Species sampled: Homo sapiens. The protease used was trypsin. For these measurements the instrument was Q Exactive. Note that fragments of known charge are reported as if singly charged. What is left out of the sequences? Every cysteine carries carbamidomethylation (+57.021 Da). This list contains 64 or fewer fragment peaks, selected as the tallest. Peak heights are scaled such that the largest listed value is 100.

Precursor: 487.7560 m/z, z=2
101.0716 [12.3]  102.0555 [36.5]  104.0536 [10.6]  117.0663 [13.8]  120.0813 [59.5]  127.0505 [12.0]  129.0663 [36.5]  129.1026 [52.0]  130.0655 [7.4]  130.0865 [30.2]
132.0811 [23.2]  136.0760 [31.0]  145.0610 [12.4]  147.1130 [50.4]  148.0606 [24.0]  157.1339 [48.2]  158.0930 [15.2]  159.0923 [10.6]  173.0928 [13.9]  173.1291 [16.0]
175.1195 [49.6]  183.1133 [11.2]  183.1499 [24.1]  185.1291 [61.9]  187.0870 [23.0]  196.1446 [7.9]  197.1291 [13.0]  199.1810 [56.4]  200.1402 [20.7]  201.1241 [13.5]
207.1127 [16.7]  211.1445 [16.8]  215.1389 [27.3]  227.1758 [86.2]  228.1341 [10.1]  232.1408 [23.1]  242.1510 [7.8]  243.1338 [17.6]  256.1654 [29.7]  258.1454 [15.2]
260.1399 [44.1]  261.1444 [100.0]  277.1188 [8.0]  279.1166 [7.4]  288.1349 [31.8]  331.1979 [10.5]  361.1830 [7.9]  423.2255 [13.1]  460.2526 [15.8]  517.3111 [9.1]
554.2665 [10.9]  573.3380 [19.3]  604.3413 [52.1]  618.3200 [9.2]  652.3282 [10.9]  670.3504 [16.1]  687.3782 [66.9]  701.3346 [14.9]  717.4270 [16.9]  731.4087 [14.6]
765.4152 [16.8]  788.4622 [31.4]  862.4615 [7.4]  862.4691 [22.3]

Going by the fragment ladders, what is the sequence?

The precursor is at m/z 487.7560, its charge is 2+, and its neutral mass is 973.497 Da.

The y series is read from the C-terminus and starts from water plus a proton (19.018):
y1 175.1195: +156.1017 = R
y2 232.1408: +57.0213 = G
y3 361.1830: +129.0422 = E
y4 460.2526: +99.0696 = V
y5 573.3380: +113.0854 = L/I
y6 687.3782: +114.0402 = N
The last y ion falls 287.13 short of MH+, which corresponds to a gap, perhaps M + R, or T + W

Partial sequence: <gap 287.13>NLVEGR. Leu and Ile weigh the same, so both are written L.

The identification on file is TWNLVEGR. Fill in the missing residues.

- TW: calculated 287.127, observed 287.13
Calculated mass 973.498 Da; observed 973.497 Da.

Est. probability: 99%
Peak annotations: 175.1195 y1 +R, 232.1408 y2 +G, 361.1830 y3 +E, 460.2526 y4 +V, 573.3380 y5 +L, 687.3782 y6 +N, 288.1349 b2 +TW, 158.0930 y1-17, 670.3504 y6-17, 260.1399 a2, 102.0555 E immonium, 159.0923 W immonium